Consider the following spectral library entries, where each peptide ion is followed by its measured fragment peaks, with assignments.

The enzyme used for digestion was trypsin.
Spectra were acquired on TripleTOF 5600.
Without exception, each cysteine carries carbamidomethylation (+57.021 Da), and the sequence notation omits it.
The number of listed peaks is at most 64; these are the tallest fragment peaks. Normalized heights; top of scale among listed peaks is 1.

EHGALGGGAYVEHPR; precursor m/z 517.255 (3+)
	637.342   1.000 = y(5)
	538.273   0.959 = y(4)
	272.172   0.809 = y(2)
	409.229   0.792 = y(3)
	136.075   0.742 = imm(Y)
	249.097   0.737 = b(2)-H2O
	267.110   0.590 = b(2)
	221.104   0.497
	110.072   0.491 = imm(H)
	679.315   0.417 = b(8)
	750.354   0.414 = b(9)
	800.411   0.407 = y(6)
	306.118   0.377 = b(3)-H2O
	377.159   0.342 = b(4)-H2O
	324.132   0.286 = b(3)
	255.145   0.284 = y(2)-NH3
	661.303   0.258 = b(8)-H2O
	1549.766   0.223
	913.414   0.221 = b(10)
	175.119   0.213 = y(1)
	1042.508   0.196 = y(10)
	349.162   0.175
	732.345   0.174 = b(9)-H2O
	520.260   0.172 = y(4)-H2O
	508.249   0.166 = b(5)
	235.123   0.161
	395.169   0.160 = b(4)
	176.084   0.160
	250.082   0.131
	212.137   0.129
	638.338   0.129
	651.324   0.121 = a(8)
	490.245   0.111 = b(5)-H2O
	263.129   0.110
	1531.750   0.106
	622.302   0.105 = b(7)
	366.179   0.104 = int. VEH
	722.361   0.097 = a(9)
	928.455   0.092 = y(8)
	331.187   0.089
	578.290   0.086 = y(11)(2+)
	642.332   0.086 = y(13)(2+)
	204.078   0.080
	871.443   0.068 = y(7)
	1141.517   0.067 = b(12)
	751.345   0.062
	112.088   0.061 = imm(R-NH3)
	783.369   0.061 = y(6)-NH3
	895.416   0.057 = b(10)-H2O
	704.369   0.043
	715.332   0.043
	985.474   0.043 = y(9)
	885.424   0.043 = a(10)
	771.349   0.037
	1025.491   0.031 = y(10)-NH3
	785.353   0.025
	784.382   0.021
	806.368   0.018
	984.468   0.018
	1012.460   0.018
	867.429   0.014
Match confidence: 99%

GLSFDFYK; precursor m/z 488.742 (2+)
	806.371   1.000 = y(6)
	143.118   0.429 = a(2)
	350.135   0.347 = int. SFD
	207.113   0.323 = int. SF-CO
	572.269   0.278 = y(4)
	235.107   0.217 = int. SF
	310.177   0.193 = y(2)
	719.339   0.188 = y(5)
	120.082   0.153 = imm(F)
	457.242   0.141 = y(3)
	263.101   0.139 = int. FD
	171.113   0.092 = b(2)
	147.113   0.087 = y(1)
	479.739   0.074 = precursor-H2O(2+)
	136.077   0.074 = imm(Y)
	497.203   0.068 = int. SFDF
	129.103   0.058 = y(1)-H2O
	130.086   0.058 = y(1)-NH3
	469.205   0.056
	468.174   0.053
	632.279   0.046
	133.083   0.042
	283.143   0.037
	415.249   0.035
	314.116   0.032
	788.365   0.031 = y(6)-H2O
	325.165   0.029
	293.147   0.026 = y(2)-NH3
	217.098   0.024 = int. SF-H2O
	292.164   0.024 = y(2)-H2O
	443.249   0.024
	359.205   0.021
	130.061   0.019
	642.235   0.019
	660.258   0.019
	873.380   0.016
	569.222   0.014
	812.355   0.014 = b(7)-H2O
	554.254   0.014 = y(4)-H2O
	649.280   0.011
Match confidence: 99%

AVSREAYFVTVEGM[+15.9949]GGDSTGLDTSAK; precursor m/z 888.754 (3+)
	2664.252   1.000 = precursor
	1023.526   0.777 = b(9)
	1775.811   0.772
	1108.511   0.721 = y(12)
	1312.561   0.559 = y(14)
	1352.685   0.474 = b(12)
	924.454   0.458 = b(8)
	1124.578   0.450 = b(10)
	1223.621   0.395 = b(11)
	777.394   0.363 = b(7)
	1051.480   0.351 = y(11)
	879.441   0.319 = y(9)
	691.361   0.277 = y(7)
	1442.608   0.252
	406.225   0.223 = y(4)
	1441.655   0.218
	553.783   0.211 = b(10)-H2O(2+)
	792.405   0.211 = y(8)
	1441.580   0.210
	1106.541   0.191 = b(10)-H2O
	2646.247   0.187
	521.257   0.183 = y(5)
	994.463   0.171 = y(10)
	995.517   0.167
	896.463   0.131 = a(8)
	1205.643   0.131 = b(11)-H2O
	330.183   0.127
	749.408   0.124
	1072.521   0.120 = b(21)(2+)
	628.274   0.116 = y(13)(2+)
	1409.740   0.112
	1249.574   0.104
	1124.563   0.101
	305.179   0.100 = y(3)
	1410.672   0.092
	1256.546   0.088
	120.081   0.088 = imm(F)
	657.292   0.088
	885.411   0.087
	634.343   0.084 = y(6)
	656.776   0.080 = y(14)(2+)
	770.838   0.080 = y(16)(2+)
	987.454   0.076 = b(19)(2+)
	534.219   0.076
	1540.696   0.076 = y(16)
	1324.681   0.068 = a(12)
	512.278   0.065
	1052.513   0.064
	1377.646   0.064
	1248.526   0.064
	1613.780   0.064 = b(15)
	324.131   0.064
	821.370   0.064 = y(17)(2+)
	907.400   0.064
	1248.599   0.064
	1423.538   0.060
	812.350   0.060 = y(17)-H2O(2+)
	853.435   0.060
	316.097   0.060
	856.371   0.060
	893.401   0.060 = b(17)(2+)
	1096.569   0.056 = a(10)
	1255.614   0.053
	410.202   0.052
Match confidence: 99%

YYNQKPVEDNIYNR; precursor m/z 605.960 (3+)
	1119.546   1.000 = y(9)
	136.076   0.685 = imm(Y)
	299.141   0.455 = a(2)
	452.225   0.370 = y(3)
	1815.884   0.349 = precursor
	745.380   0.259 = y(12)(2+)
	679.350   0.251 = y(5)
	327.130   0.181 = b(2)
	565.313   0.172 = y(4)
	129.103   0.167
	579.783   0.154
	794.391   0.139 = b(6)
	1401.638   0.139
	243.109   0.133 = int. NQ
	1022.509   0.125 = b(8)
	923.430   0.122 = y(7)
	239.148   0.111
	278.113   0.111 = int. YN
	326.174   0.111 = int. PVE
	337.152   0.111
	826.902   0.111 = y(13)(2+)
	226.081   0.098
	1251.587   0.098 = b(10)
	289.165   0.097 = y(2)
	299.690   0.097
	441.188   0.097 = b(3)
	624.332   0.097 = y(10)(2+)
	132.080   0.084
	159.096   0.084
	680.339   0.084
	777.353   0.084 = b(6)-NH3
	812.843   0.084
	1344.637   0.081
	1102.517   0.070 = y(9)-NH3
	101.074   0.070
	241.087   0.070
	272.129   0.070
	435.191   0.070 = y(3)-NH3
	462.211   0.070 = y(7)(2+)
	516.760   0.070
	598.374   0.070
	827.415   0.070
	1472.742   0.070 = y(12)-NH3
	1101.517   0.056 = y(9)-H2O
	112.086   0.056 = imm(R-NH3)
	359.145   0.056
	417.183   0.056
	530.779   0.056
	795.371   0.056
	841.376   0.056
	805.385   0.042
	832.344   0.042
	856.415   0.042
	894.456   0.042
	1101.512   0.029
	1011.424   0.028
	1025.422   0.028
	1088.006   0.028
	1217.523   0.028
	1228.575   0.028
	1245.538   0.028
	1248.644   0.028
	1251.516   0.028
	1252.565   0.028
Match confidence: 99%

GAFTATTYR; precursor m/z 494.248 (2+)
	225.161   1.000
	611.319   0.266 = y(5)
	712.362   0.266 = y(6)
	120.082   0.215 = imm(F)
	540.280   0.182 = y(4)
	243.169   0.089
	165.138   0.085
	237.125   0.076
	859.444   0.074 = y(7)
	184.135   0.071
	350.023   0.058
	338.186   0.052 = y(2)
	321.160   0.048 = y(2)-NH3
	183.150   0.045
	205.976   0.040
	422.045   0.038
	439.223   0.038 = y(3)
	231.110   0.037
	129.102   0.036
	668.352   0.035
	188.985   0.033
	256.130   0.033
	276.134   0.033 = b(3)
	176.110   0.033
	215.137   0.033
	129.067   0.032 = b(2)
	160.994   0.032
	421.214   0.030 = y(3)-H2O
	221.129   0.029
	175.119   0.029 = y(1)
	349.019   0.029
	278.000   0.027
	145.100   0.027
	189.984   0.027
	841.423   0.027 = y(7)-H2O
	249.122   0.027
	205.027   0.023
	140.074   0.023
	226.161   0.023
	234.016   0.023
	261.005   0.023
	359.178   0.023 = b(4)-H2O
	523.262   0.023 = y(4)-NH3
	262.000   0.022
	377.190   0.022 = b(4)
	485.242   0.022 = precursor-H2O(2+)
	676.333   0.019
	694.347   0.017 = y(6)-H2O
	704.332   0.017
	459.154   0.014
	522.256   0.014
	593.315   0.013 = y(5)-H2O
	612.300   0.013
	617.307   0.013
	822.404   0.012
	855.410   0.010
Match confidence: 99%